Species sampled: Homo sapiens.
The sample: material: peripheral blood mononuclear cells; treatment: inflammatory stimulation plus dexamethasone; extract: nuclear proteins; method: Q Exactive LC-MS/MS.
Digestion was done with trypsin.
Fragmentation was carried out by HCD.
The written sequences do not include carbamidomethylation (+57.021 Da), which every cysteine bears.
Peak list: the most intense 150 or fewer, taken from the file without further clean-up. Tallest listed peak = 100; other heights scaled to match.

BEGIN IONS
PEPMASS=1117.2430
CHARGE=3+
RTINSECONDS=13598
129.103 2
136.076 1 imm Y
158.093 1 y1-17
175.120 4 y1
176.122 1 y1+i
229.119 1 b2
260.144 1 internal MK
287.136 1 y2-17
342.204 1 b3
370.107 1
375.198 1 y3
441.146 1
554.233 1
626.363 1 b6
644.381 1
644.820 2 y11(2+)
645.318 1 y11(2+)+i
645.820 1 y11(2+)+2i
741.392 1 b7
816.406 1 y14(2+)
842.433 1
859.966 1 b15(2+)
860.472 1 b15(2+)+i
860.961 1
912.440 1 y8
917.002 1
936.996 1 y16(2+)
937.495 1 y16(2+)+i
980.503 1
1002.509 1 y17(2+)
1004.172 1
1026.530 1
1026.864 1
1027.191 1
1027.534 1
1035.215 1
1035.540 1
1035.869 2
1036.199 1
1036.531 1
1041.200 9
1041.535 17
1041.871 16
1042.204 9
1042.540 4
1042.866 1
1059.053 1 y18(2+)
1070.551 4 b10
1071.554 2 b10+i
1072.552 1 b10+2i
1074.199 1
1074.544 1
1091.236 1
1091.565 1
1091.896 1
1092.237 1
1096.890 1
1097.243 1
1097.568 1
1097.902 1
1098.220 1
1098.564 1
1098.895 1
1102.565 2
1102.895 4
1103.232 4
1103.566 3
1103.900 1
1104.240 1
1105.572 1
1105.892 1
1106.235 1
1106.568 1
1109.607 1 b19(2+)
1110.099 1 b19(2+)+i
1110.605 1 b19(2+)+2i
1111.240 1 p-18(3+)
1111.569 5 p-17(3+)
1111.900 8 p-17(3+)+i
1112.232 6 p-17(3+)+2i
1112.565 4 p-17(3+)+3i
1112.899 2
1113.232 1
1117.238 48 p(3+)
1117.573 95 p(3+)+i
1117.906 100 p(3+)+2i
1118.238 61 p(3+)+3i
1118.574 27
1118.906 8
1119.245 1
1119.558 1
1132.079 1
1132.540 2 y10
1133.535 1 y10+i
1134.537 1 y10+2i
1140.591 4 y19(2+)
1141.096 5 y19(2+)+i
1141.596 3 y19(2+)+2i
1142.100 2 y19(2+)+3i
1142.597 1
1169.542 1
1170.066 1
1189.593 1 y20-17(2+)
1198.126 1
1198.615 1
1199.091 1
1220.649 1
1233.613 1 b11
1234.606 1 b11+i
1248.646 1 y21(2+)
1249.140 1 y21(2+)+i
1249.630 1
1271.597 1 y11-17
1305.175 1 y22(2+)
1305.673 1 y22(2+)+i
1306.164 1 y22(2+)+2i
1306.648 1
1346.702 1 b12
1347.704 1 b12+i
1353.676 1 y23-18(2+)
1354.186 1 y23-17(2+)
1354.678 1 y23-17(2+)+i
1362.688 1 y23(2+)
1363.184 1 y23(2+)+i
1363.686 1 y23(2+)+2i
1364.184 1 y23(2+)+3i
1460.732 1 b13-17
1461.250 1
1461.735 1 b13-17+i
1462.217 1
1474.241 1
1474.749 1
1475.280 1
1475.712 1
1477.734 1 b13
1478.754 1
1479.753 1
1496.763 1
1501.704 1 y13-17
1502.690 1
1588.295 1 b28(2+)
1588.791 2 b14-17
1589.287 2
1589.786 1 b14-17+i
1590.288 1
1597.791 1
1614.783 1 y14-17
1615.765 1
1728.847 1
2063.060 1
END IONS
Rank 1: LDLAGRDLTDYLMKILTERGYSFTTTAER, 0.99
Bond coverage: 15 of 28
Order not shown by the fragments: L1-D2, A4-R6, T9-D10, K14-I15, L16-E18, G20-Y21, S22-T26, A27-E28